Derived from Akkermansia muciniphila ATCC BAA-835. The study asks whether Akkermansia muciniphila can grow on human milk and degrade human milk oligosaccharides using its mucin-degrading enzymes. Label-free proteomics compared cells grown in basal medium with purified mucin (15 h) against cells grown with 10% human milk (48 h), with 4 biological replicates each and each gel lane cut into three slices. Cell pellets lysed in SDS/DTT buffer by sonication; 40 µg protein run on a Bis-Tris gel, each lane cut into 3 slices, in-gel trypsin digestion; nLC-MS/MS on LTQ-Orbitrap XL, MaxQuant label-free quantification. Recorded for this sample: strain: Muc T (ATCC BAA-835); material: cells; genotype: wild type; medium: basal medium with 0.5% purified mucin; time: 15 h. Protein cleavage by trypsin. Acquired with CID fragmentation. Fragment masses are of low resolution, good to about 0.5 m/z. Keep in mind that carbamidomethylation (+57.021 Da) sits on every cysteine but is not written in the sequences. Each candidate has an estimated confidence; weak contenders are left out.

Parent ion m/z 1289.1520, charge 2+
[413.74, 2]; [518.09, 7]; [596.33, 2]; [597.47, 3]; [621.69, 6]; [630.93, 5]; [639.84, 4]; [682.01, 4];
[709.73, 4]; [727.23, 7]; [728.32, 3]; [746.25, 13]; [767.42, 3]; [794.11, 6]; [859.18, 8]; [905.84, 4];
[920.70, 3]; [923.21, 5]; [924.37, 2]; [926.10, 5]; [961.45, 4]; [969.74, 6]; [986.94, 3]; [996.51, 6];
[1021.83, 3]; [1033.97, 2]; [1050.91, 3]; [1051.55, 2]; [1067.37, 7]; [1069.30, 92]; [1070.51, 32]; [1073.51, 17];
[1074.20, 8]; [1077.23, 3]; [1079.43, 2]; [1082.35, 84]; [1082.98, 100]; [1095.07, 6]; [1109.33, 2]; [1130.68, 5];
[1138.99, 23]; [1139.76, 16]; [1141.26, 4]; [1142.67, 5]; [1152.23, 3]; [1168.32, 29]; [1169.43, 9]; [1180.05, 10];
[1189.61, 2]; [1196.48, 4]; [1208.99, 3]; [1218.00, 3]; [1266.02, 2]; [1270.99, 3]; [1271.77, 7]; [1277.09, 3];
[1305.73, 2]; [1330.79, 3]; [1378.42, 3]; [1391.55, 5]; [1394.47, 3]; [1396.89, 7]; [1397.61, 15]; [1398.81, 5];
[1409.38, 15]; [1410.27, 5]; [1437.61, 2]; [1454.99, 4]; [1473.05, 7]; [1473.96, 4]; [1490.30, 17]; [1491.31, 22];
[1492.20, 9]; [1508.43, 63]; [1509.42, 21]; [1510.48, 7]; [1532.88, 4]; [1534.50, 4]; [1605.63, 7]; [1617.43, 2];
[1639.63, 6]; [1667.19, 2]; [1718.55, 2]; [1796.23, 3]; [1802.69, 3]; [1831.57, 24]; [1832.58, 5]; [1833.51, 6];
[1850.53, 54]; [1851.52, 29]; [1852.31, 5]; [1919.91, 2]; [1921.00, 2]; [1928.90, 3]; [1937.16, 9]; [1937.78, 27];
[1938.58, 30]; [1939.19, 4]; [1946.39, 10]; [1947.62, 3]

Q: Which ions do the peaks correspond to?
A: 518.09 = y4+ | 630.93 = y5+ | 746.25 = y6+ | 859.18 = y7+ | 1069.30 = y9+ | 1168.32 = y10+ | 1397.61 = y12+ | 1639.63 = y14+ | 1850.53 = y16+ | 1937.78 = y17+ | 1082.98 = y19++ | 1138.99 = y20++ | 1196.48 = y21++ | 727.23 = b7+ | 1067.37 = b10+ | 1180.05 = b11+ | 1409.38 = b13+ | 1508.43 = b14+ | 1605.63 = b15+ | 1718.55 = b16+ | 1831.57 = b17+ | 1073.51 = y19-H2O++ | 1490.30 = b14-H2O+ | 1491.31 = b14-NH3+ | 728.32 = b7+ 13C | 1169.43 = y10+ 13C | 1398.81 = y12+ 13C | 1410.27 = b13+ 13C | 1492.20 = b14-NH3+ 13C | 1509.42 = b14+ 13C | 1851.52 = y16+ 13C

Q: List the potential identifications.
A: GQDLPESPNELNDVPLLDILEEK (99%)